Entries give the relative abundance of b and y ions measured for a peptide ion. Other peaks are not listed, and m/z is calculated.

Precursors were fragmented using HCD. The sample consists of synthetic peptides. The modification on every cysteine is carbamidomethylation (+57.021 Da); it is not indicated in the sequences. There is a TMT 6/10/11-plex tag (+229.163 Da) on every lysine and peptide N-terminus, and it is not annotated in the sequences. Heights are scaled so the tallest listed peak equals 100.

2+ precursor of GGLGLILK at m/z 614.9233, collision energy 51
287.192	18	b1
344.213	35	b2
376.276	25	y1
457.297	26	b3
489.360	15	y2
514.319	100	b4
602.444	5	y3
627.403	40	b5
715.528	2	y4
740.487	8	b6
853.571	2	b7

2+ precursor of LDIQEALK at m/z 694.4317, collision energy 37
343.254	27	b1
376.276	44	y1
458.281	100	b2
489.360	21	y2
560.397	32	y3
571.365	21	b3
689.440	20	y4
699.424	24	b4
817.498	22	y5
828.466	36	b5
899.504	31	b6
930.582	27	y6
1012.588	17	b7
1045.609	20	y7

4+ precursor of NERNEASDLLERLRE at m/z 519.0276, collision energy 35
287.177	9	y4^2+
315.182	9	b3^2+
344.213	4	b1
436.725	9	b5^2+
464.782	78	y7^2+
473.256	9	b2
515.759	4	b7^2+
534.285	9	y13^3+
565.812	13	y9^2+
573.273	100	b8^2+
601.330	13	y10^2+
629.815	17	b9^2+
686.357	9	b10^2+

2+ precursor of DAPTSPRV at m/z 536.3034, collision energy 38
118.086	3	y1
274.187	4	y2
345.197	75	b1
371.240	15	y3
416.234	47	b2
458.272	7	y4
477.764	39	b7^2+
513.287	7	b3
614.335	32	b4
656.373	36	y6
701.367	70	b5
727.410	100	y7
798.419	3	b6

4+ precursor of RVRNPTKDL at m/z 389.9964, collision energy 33
132.102	40	y1
193.639	20	b1^2+
214.485	30	b3^3+
247.129	50	y2
252.499	80	b4^3+
318.533	50	b6^3+
321.224	40	b3^2+
353.221	10	y4^2+
378.246	50	b4^2+
437.619	70	b7^3+
475.961	70	b8^3+
477.296	20	b6^2+
604.387	100	y3
705.434	30	y4
802.487	30	y5

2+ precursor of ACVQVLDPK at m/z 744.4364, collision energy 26
301.207	2	b1
461.238	2	b2
473.328	100	y2
560.306	3	b3
588.355	3	y3
688.365	3	b4
701.440	3	y4
787.433	4	b5
800.508	2	y5
900.517	4	b6
928.567	2	y6
1015.544	90	b7
1187.666	2	y8

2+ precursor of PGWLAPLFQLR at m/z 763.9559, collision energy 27
175.119	87	y1
288.203	11	y2
327.223	4	b1
384.244	38	b2
416.262	7	y3
563.330	5	y4
570.324	77	b3
683.408	77	b4
754.445	100	b5
773.467	60	y6
844.504	56	y7
957.588	44	y8
964.582	20	b7
1111.650	13	b8
1143.667	9	y9
1200.689	11	y10
1239.709	12	b9
1352.793	12	b10